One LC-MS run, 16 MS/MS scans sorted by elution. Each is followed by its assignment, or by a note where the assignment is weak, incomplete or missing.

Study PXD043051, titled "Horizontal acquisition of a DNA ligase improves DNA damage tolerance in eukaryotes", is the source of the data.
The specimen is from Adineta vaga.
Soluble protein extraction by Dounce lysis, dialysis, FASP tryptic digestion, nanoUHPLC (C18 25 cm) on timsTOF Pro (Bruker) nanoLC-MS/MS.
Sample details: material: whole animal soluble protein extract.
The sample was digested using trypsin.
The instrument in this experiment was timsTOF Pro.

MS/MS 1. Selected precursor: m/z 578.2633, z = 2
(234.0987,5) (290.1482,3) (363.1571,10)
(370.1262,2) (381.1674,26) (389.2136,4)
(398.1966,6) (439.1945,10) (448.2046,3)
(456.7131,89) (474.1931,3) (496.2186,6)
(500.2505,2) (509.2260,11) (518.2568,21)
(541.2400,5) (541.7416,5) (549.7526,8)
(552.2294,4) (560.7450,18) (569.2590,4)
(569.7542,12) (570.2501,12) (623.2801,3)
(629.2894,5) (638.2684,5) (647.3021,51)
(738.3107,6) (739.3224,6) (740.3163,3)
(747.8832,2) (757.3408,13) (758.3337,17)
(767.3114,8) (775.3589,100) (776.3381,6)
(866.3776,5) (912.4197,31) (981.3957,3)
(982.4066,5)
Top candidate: GWHQEEVDR
How sure: 0.99
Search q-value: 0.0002
Interpreted peaks: y2 = 290.1482, b3-H2O = 363.1571, b3 = 381.1674, y3 = 389.2136, y7²⁺ = 456.7131, y4-H2O = 500.2505, b4 = 509.2260, y4 = 518.2568, y8-NH3²⁺ = 541.2400, y8-NH3²⁺ M+1 = 541.7416, y8²⁺ = 549.7526, parent-H2O²⁺ = 569.2590, parent-NH3²⁺ = 569.7542, y5-H2O = 629.2894, b5 = 638.2684, y5 = 647.3021, y6-H2O = 757.3408, y6-NH3 = 758.3337, b6 = 767.3114, y6 = 775.3589, b7 = 866.3776, y7 = 912.4197

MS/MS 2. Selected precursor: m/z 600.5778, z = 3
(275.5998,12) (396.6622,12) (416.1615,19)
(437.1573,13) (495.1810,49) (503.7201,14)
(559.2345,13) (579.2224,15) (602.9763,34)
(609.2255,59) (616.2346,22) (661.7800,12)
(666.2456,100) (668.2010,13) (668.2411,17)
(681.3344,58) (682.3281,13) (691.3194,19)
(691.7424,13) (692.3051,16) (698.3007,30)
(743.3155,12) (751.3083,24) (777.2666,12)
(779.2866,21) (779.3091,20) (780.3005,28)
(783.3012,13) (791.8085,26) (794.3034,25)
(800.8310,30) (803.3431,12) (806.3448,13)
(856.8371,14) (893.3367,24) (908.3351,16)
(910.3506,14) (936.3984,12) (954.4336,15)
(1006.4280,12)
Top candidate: AEDYHYINQGNC(+57.02)C(+57.02)R
How sure: 0.99
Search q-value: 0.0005
Interpreted peaks: y3 = 495.1810, b8²⁺ = 503.7201, b9-NH3²⁺ = 559.2345, internal DYHY = 579.2224, y4 = 609.2255, b5 = 616.2346, y5 = 666.2456, a6 = 751.3083, y6-NH3 = 777.2666, b6 = 779.3091, y12-NH3²⁺ = 791.8085, y6 = 794.3034, y7 = 908.3351, b8 = 1006.4280

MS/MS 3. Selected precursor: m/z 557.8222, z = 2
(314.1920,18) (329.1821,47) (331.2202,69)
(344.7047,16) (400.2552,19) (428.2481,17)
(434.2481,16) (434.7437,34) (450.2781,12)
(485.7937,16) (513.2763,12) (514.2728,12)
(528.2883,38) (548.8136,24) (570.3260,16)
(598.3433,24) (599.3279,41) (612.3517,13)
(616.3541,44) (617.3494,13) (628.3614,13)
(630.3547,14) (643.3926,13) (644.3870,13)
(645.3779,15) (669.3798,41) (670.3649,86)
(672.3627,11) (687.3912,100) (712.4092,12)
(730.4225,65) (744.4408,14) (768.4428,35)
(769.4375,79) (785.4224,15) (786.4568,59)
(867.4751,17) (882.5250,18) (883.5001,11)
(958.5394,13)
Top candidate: GSALVAAVDRR
How sure: 0.99
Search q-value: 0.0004
Interpreted peaks: y2-NH3 = 314.1920, b4 = 329.1821, y2 = 331.2202, a5 = 400.2552, b5 = 428.2481, y8²⁺ = 450.2781, y9²⁺ = 485.7937, y4-NH3 = 528.2883, parent-H2O²⁺ = 548.8136, b7 = 570.3260, y5-H2O = 598.3433, y5-NH3 = 599.3279, y5 = 616.3541, y6-NH3 = 670.3649, y6 = 687.3912, y7-H2O = 768.4428, y7-NH3 = 769.4375, y7 = 786.4568, y8-NH3 = 882.5250

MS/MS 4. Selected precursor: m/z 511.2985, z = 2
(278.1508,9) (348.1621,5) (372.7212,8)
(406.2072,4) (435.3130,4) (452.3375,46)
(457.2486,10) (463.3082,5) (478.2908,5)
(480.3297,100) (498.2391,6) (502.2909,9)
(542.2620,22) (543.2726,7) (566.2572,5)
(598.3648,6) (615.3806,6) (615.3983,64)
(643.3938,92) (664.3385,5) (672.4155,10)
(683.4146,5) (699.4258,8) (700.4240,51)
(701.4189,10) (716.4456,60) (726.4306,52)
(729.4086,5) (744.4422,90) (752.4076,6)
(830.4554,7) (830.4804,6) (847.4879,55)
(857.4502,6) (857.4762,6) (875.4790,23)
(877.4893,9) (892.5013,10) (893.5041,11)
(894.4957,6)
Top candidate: RLPIYTMK
How sure: 0.95
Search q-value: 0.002
Interpreted peaks: y2 = 278.1508, b6²⁺ = 372.7212, a4 = 452.3375, b4-NH3 = 463.3082, b4 = 480.3297, parent-H2O²⁺ = 502.2909, y4 = 542.2620, a5 = 615.3983, b5 = 643.3938, a6 = 716.4456, b6-H2O = 726.4306, b6 = 744.4422, y6 = 752.4076, y7-H2O = 847.4879, b7-H2O = 857.4762, b7 = 875.4790

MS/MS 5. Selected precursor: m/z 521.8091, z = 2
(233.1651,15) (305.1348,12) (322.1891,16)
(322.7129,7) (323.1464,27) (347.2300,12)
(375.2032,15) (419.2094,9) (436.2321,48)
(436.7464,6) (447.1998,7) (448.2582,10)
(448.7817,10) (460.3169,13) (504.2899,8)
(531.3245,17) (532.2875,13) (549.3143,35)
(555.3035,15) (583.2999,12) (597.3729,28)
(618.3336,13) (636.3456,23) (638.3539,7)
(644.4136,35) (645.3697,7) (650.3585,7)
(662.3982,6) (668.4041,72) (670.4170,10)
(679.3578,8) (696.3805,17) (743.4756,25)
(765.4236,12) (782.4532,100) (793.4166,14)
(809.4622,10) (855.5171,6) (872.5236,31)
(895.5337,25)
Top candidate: FLNAHLLSK
How sure: 0.99
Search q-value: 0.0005
Interpreted peaks: a2 = 233.1651, internal AHL = 322.1891, internal NAH = 323.1464, y3 = 347.2300, b3 = 375.2032, internal LNAH = 436.2321, y4 = 460.3169, a5 = 555.3035, b5 = 583.2999, y5 = 597.3729, y6 = 668.4041, b6-NH3 = 679.3578, b6 = 696.3805, y7-NH3 = 765.4236, y7 = 782.4532, b7 = 809.4622, y8 = 895.5337

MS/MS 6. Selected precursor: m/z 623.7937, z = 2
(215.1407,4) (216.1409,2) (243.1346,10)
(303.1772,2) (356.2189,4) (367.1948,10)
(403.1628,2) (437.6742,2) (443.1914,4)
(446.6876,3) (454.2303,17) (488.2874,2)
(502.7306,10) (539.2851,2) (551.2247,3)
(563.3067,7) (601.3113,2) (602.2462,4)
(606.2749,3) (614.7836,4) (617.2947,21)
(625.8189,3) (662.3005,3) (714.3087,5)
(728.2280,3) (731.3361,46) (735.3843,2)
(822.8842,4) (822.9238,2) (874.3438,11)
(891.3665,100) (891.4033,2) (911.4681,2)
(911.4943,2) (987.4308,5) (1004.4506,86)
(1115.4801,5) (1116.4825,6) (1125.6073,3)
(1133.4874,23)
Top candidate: LEIC(+57.02)NYSGYK
How sure: 0.99
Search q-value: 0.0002
Interpreted peaks: a2 = 215.1407, b2 = 243.1346, b3 = 356.2189, y3 = 367.1948, internal EIC(+57.02) = 403.1628, y7-NH3²⁺ = 437.6742, y4 = 454.2303, y8²⁺ = 502.7306, internal IC(+57.02)NY = 551.2247, parent-H2O²⁺ = 614.7836, y5 = 617.2947, y6-NH3 = 714.3087, y6 = 731.3361, y7-NH3 = 874.3438, y7 = 891.3665, y8-NH3 = 987.4308, y8 = 1004.4506, y9-H2O = 1115.4801, y9-H2O M+1 = 1116.4825, y9 = 1133.4874

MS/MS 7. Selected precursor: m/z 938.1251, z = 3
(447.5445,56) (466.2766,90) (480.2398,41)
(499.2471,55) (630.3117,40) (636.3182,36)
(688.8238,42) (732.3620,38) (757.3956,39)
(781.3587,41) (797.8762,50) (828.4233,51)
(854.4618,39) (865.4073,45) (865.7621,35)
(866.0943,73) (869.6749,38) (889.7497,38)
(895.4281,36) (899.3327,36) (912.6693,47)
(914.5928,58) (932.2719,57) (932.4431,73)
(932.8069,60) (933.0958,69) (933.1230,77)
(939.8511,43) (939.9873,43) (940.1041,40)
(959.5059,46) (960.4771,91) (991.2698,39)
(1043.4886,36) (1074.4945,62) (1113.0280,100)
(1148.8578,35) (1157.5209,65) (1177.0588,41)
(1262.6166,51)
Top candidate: FAAGNKPC(+57.02)LIFHGELFDNEADYKR
How sure: 0.60
Interpreted peaks: y3 = 466.2766, b9²⁺ = 480.2398, b15²⁺ = 828.4233, y7 = 895.4281, parent-NH3³⁺ = 932.4431, y9 = 1157.5209

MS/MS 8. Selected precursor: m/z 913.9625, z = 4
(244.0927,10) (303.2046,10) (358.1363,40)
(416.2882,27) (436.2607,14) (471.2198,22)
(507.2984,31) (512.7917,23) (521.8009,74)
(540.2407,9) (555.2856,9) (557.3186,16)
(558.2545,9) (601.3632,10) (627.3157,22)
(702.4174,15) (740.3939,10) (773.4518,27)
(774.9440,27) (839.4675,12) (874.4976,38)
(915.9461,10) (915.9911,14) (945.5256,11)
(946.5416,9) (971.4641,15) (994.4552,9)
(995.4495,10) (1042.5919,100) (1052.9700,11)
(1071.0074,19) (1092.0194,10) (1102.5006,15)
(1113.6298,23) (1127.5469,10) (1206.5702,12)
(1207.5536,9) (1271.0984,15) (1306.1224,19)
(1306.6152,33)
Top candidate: NDQISVQYYPTHYGHTAEPPLQAPATATNAIVGK
How sure: 0.90
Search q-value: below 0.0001
Interpreted peaks: internal DQ = 244.0927, y3 = 303.2046, b3 = 358.1363, y4 = 416.2882, b4 = 471.2198, y11-H2O²⁺ = 512.7917, y11²⁺ = 521.8009, b5-H2O = 540.2407, y12²⁺ = 557.3186, b5 = 558.2545, y6 = 601.3632, y7 = 702.4174, y8 = 773.4518, y16²⁺ = 774.9440, y17²⁺ = 839.4675, y9 = 874.4976, y11 = 1042.5919, b18²⁺ = 1052.9700, y12 = 1113.6298, b21²⁺ = 1206.5702, b23²⁺ = 1306.1224, b23²⁺ M+1 = 1306.6152

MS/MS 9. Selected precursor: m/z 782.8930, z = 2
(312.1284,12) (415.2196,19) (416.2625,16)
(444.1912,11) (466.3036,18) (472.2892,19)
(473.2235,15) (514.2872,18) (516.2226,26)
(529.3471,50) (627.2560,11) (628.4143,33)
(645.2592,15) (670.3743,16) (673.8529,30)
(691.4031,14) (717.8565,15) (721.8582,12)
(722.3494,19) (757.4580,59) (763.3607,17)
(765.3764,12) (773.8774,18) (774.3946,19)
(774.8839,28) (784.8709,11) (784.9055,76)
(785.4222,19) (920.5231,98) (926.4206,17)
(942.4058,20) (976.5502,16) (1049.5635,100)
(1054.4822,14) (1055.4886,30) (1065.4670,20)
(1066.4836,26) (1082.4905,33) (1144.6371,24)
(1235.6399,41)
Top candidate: NSQWEYEVLLQR
How sure: 0.99
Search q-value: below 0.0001
Interpreted peaks: b3-H2O = 312.1284, y3 = 416.2625, internal QWE = 444.1912, b4 = 516.2226, y4 = 529.3471, b5-H2O = 627.2560, y5 = 628.4143, b5 = 645.2592, y6 = 757.4580, y7 = 920.5231, y8 = 1049.5635, y9 = 1235.6399

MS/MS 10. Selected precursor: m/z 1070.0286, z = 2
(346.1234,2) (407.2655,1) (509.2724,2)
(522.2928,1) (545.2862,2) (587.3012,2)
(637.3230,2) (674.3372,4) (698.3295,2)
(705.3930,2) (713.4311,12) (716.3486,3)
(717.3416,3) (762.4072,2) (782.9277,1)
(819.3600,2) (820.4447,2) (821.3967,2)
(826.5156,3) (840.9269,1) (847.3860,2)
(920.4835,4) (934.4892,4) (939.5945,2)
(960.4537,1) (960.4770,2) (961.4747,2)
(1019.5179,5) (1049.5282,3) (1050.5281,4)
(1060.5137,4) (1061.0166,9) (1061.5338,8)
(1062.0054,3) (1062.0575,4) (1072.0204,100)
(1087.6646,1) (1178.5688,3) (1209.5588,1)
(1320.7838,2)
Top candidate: ESELKEMLEETGGPVNFTK via the M+1 peak
How sure: 0.90
Interpreted peaks: b3 = 346.1234, y4 = 509.2724, b5 = 587.3012, y12-H2O²⁺ = 637.3230, b6-H2O = 698.3295, y6 = 705.3930, b6 = 716.3486, y7 = 762.4072, b7 = 847.3860, y9 = 920.4835, b8 = 960.4770, y17²⁺ = 961.4747, y10 = 1049.5282, y10 M+1 = 1050.5281, parent-H2O²⁺ = 1060.5137, parent-NH3²⁺ = 1061.0166, y11 = 1178.5688
Likely also present: LGYAGNNEPHFIIPSAIAVR/2 at m/z 1070.08, with y7 = 713.4311, b8 = 819.3600, y8 = 826.5156, y9 = 939.5945, y12 = 1320.7838

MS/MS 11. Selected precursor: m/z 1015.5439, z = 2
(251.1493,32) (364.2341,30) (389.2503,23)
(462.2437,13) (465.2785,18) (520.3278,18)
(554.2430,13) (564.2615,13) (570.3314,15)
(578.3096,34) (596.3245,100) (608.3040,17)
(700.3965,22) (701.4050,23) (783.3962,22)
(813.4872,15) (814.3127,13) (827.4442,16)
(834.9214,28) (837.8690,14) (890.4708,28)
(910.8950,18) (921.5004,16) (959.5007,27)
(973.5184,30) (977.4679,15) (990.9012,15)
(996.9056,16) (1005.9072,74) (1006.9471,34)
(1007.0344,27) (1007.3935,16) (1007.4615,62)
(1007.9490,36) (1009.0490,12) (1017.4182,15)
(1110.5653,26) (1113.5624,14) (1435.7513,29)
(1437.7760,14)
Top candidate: IHLTMPNIHC(+57.02)LPVDLTR
How sure: 0.95
Interpreted peaks: b2 = 251.1493, b3 = 364.2341, y3 = 389.2503, internal PNIH = 462.2437, b4 = 465.2785, b5-H2O = 578.3096, b5 = 596.3245, y6 = 700.3965, y13²⁺ = 783.3962, y7 = 813.4872, y15²⁺ = 890.4708, y8 = 973.5184, parent-NH3²⁺ = 1007.0344, y9 = 1110.5653

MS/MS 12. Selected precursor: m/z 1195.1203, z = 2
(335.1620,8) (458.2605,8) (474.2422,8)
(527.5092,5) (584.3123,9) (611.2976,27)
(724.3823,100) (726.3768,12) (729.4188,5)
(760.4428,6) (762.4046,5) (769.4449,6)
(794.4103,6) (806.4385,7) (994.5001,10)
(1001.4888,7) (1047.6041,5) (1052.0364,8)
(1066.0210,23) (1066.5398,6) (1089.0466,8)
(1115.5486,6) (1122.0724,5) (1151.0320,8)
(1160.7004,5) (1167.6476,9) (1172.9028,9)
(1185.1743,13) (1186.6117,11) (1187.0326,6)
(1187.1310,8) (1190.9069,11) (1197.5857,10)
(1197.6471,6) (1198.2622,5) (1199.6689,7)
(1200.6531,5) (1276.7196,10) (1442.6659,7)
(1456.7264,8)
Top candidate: VLTC(+57.02)HIPLLIDAYTSSSEELK
How sure: 0.90
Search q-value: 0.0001; Protein match: Uncharacterized protein (XAT740_LOCUS751, A0A813PQ85)
Interpreted peaks: b4 = 474.2422, b5 = 611.2976, b6 = 724.3823, b9 = 1047.6041, y19²⁺ = 1089.0466, b20²⁺ = 1122.0724, b10 = 1160.7004, parent-NH3²⁺ = 1186.6117

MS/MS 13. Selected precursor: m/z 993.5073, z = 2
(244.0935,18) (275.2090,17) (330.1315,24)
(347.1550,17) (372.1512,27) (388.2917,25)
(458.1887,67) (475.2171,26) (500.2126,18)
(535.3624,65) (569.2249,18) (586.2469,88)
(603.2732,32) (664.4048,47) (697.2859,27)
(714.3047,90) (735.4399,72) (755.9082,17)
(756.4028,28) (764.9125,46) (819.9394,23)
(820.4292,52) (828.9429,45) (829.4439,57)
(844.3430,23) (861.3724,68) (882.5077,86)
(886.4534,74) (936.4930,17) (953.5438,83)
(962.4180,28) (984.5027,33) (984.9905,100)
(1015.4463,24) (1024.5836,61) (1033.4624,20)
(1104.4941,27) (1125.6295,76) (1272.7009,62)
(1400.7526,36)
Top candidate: DVDQQQFTAAFAEFLKK
How sure: 0.99
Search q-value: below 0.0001; Protein match: Small ribosomal subunit protein eS19 (BJG266_LOCUS12226, A0A815A680)
Interpreted peaks: internal DQ = 244.0935, y2 = 275.2090, b3 = 330.1315, internal DQQ = 372.1512, y3 = 388.2917, b4 = 458.1887, internal DQQQ = 500.2126, y4 = 535.3624, b5-NH3 = 569.2249, b5 = 586.2469, y5 = 664.4048, b6-NH3 = 697.2859, b6 = 714.3047, y6 = 735.4399, y13-H2O²⁺ = 755.9082, y13-NH3²⁺ = 756.4028, y13²⁺ = 764.9125, y14-H2O²⁺ = 819.9394, y14-NH3²⁺ = 820.4292, y14²⁺ = 828.9429, y14²⁺ M+1 = 829.4439, b7-NH3 = 844.3430, b7 = 861.3724, y7 = 882.5077, y15²⁺ = 886.4534, y8 = 953.5438, b8 = 962.4180, parent-H2O²⁺ = 984.5027, parent-NH3²⁺ = 984.9905, b9-H2O = 1015.4463, y9 = 1024.5836, b9 = 1033.4624, b10 = 1104.4941, y10 = 1125.6295, y11 = 1272.7009, y12 = 1400.7526

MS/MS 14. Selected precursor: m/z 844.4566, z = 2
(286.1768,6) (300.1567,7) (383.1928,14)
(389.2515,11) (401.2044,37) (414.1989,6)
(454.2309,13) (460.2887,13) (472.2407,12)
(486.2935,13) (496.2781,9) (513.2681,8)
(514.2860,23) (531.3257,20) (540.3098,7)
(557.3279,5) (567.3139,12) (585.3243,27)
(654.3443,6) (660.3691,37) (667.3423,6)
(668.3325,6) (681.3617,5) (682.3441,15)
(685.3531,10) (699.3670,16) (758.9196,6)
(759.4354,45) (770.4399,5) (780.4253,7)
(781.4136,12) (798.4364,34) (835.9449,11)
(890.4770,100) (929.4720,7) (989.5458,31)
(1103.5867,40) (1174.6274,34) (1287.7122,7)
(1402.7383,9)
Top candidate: TALDLANVMVEAATLR
How sure: 0.50
Close rivals: TAIDLANVMVEAATLR, probability 0.50
Interpreted peaks for the leading candidate: b3 = 286.1768, internal ALD = 300.1567, b4-H2O = 383.1928, y3 = 389.2515, b4 = 401.2044, internal DLAN = 414.1989, y4 = 460.2887, a5 = 486.2935, b5-H2O = 496.2781, b5 = 514.2860, y5 = 531.3257, a6 = 557.3279, b6-H2O = 567.3139, b6 = 585.3243, y6 = 660.3691, b7-H2O = 681.3617, b7-NH3 = 682.3441, b7 = 699.3670, y7 = 759.4354, a8 = 770.4399, b8-H2O = 780.4253, b8-NH3 = 781.4136, b8 = 798.4364, parent-NH3²⁺ = 835.9449, y8 = 890.4770, b9 = 929.4720, y9 = 989.5458, y10 = 1103.5867, y11 = 1174.6274, y12 = 1287.7122, y13 = 1402.7383

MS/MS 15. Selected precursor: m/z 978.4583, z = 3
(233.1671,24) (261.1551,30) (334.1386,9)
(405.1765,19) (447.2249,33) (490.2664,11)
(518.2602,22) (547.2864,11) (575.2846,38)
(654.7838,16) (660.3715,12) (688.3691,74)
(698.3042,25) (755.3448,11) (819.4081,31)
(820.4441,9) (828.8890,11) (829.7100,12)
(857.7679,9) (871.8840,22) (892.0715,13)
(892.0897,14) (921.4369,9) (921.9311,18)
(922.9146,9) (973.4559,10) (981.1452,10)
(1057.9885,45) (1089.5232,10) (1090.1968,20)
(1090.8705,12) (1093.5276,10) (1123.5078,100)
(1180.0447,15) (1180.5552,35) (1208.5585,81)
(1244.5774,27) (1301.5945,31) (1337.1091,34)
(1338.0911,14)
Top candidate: LFADAGLM(+15.99)C(+57.02)IVAFISPFEEDREC(+57.02)AR
How sure: 0.85
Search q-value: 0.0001
Interpreted peaks: a2 = 233.1671, b2 = 261.1551, internal FAD = 334.1386, internal FADA = 405.1765, b4 = 447.2249, a5 = 490.2664, b5 = 518.2602, a6 = 547.2864, b6 = 575.2846, y10²⁺ = 654.7838, a7 = 660.3715, b7 = 688.3691, y11²⁺ = 698.3042, y18²⁺ = 1123.5078, y19²⁺ = 1180.0447, y19²⁺ M+1 = 1180.5552, y20²⁺ = 1208.5585, y22²⁺ = 1301.5945, y23²⁺ = 1337.1091

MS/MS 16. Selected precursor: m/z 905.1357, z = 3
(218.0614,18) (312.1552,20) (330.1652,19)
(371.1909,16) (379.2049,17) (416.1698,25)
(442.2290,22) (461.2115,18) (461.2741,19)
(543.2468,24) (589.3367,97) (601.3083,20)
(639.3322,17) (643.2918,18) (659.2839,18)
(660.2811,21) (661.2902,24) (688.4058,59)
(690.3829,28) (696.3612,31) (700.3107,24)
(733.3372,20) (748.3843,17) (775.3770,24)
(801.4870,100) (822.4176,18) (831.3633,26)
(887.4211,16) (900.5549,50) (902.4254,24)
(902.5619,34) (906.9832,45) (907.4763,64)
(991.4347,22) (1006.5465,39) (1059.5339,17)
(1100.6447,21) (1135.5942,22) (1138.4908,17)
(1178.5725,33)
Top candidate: DTLMEALQYLVLTSEVEEIEIFK
How sure: 0.90
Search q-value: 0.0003
Interpreted peaks: b3-H2O = 312.1552, b3 = 330.1652, internal EALQ = 442.2290, b4 = 461.2115, b6 = 661.2902, b8 = 902.4254, y7 = 907.4763, y8 = 1006.5465, y9 = 1135.5942, b10 = 1178.5725